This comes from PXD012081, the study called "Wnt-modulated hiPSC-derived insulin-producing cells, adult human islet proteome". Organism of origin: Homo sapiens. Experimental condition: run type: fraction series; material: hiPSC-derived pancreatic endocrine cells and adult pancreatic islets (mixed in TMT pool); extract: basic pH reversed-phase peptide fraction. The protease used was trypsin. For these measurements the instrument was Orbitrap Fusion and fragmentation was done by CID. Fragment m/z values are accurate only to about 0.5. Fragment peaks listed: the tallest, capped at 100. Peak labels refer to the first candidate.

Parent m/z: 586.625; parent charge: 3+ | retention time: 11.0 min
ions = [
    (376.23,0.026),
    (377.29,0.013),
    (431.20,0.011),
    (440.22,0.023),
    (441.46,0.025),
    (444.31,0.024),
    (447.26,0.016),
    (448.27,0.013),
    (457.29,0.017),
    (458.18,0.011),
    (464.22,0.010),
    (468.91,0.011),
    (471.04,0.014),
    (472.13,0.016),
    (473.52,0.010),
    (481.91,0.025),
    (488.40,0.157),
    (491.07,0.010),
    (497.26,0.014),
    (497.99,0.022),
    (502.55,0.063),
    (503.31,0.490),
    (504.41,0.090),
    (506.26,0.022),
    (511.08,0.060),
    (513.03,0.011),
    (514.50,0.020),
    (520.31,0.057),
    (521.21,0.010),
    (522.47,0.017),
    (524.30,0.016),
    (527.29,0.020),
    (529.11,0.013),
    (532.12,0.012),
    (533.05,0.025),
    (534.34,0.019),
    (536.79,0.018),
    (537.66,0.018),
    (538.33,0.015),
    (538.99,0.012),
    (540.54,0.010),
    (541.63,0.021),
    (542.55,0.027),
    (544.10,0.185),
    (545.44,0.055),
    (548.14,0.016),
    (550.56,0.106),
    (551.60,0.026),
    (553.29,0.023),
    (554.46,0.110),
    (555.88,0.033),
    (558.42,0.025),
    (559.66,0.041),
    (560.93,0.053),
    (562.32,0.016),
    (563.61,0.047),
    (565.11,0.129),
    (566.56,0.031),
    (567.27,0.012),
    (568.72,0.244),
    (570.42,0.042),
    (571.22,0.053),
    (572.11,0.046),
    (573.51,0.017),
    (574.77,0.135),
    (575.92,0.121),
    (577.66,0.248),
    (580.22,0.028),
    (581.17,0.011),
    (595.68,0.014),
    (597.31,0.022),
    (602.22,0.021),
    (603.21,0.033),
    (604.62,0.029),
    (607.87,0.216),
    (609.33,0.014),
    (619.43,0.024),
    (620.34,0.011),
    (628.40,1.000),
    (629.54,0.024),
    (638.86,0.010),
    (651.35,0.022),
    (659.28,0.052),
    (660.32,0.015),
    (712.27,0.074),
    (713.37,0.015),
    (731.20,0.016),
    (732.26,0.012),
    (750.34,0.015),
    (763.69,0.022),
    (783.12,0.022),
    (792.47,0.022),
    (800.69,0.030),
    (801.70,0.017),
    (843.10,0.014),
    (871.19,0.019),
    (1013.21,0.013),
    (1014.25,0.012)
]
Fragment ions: 503.31 b3, 504.41 b3 isotope, 544.10 y5, 550.56 b8++, 602.22 b4, 607.87 b9++, 628.40 y11++, 651.35 b10++, 659.28 y6, 660.32 y6 isotope, 792.47 b13++
Peptide candidates:
- [+229.1629]-GTDVREPDDSPQGR (confident)
Cleavages seen: 6 of 13 | Source protein: C-type mannose receptor 2 (MRC2, Q9UBG0) | Location: 813-826 | Organism: Homo sapiens